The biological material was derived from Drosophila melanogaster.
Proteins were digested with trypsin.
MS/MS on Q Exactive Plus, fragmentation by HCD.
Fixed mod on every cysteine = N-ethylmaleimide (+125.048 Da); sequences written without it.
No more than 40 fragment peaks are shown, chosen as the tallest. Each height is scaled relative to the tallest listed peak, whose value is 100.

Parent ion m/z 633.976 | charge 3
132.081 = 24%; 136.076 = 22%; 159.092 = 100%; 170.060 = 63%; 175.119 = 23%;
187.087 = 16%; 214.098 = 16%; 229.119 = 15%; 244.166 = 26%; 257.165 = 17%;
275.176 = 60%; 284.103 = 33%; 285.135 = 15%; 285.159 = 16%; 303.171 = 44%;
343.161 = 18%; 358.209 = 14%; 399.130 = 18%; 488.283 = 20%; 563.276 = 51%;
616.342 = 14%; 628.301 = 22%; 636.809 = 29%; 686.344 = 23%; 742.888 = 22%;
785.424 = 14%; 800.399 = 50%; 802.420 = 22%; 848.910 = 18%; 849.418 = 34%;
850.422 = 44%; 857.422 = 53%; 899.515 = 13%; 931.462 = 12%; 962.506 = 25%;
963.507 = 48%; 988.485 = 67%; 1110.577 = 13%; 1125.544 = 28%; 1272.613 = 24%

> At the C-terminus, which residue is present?
Arginine, R.

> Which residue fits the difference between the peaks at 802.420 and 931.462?
The gap is 129.042, which matches glutamate (E), residue mass 129.043.

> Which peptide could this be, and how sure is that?
  WNDLVFHGEWQEALR - near certain

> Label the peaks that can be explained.
175.119 y(1); 488.283 y(4); 616.342 y(5); 802.420 y(6); 931.462 y(7); 988.485 y(8); 1125.544 y(9); 563.276 y(9)++; 1272.613 y(10); 636.809 y(10)++; 686.344 y(11)++; 742.888 y(12)++; 800.399 y(13)++; 857.422 y(14)++; 848.910 y(14)-NH3++; 284.103 b(2)-NH3; 399.130 b(3)-NH3; 229.119 int. DL; 285.135 int. FH; 343.161 int. NDL; 159.092 immonium W; 849.418 y(14)-NH3++ 13C